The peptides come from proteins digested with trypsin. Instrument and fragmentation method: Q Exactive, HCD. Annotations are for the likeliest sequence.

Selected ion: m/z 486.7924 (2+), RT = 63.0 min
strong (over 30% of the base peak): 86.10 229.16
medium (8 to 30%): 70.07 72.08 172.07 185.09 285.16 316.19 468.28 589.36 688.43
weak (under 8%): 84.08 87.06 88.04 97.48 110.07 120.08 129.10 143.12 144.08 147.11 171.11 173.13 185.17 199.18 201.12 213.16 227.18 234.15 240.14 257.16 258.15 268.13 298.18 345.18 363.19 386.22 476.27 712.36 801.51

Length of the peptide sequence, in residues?
It has 9 residues.

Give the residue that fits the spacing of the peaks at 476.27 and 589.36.
For a gap of 113.09, the match is leucine or isoleucine (L/I), with residue mass 113.08.

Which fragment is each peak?
147.11 [y1 +K]; 234.15 [y2 +S]; 476.27 [y4 +EI]; 589.36 [y5 +L]; 688.43 [y6 +V]; 801.51 [y7 +I]; 172.07 [b2 +NG]; 285.16 [b3 +I]; 129.10 [y1-H2O]; 268.13 [b3-NH3]; 87.06 [a1]; 144.08 [a2]; 257.16 [a3]; 72.08 [imm(V)]; 84.08 [imm(K-NH3)]; 86.10 [imm(L/I)]

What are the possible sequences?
{"NGIVLEISK": "fairly high"}

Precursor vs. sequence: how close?
Using the theoretical m/z of 486.7898, one obtains an error of +5.2 ppm.

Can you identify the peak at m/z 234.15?
m/z 234.15 is due to y2, that is, the last 2 residues (SK), charge 1+.

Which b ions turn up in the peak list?
b2 and b3.

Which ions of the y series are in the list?
y1, y2, y4, y5, y6 and y7.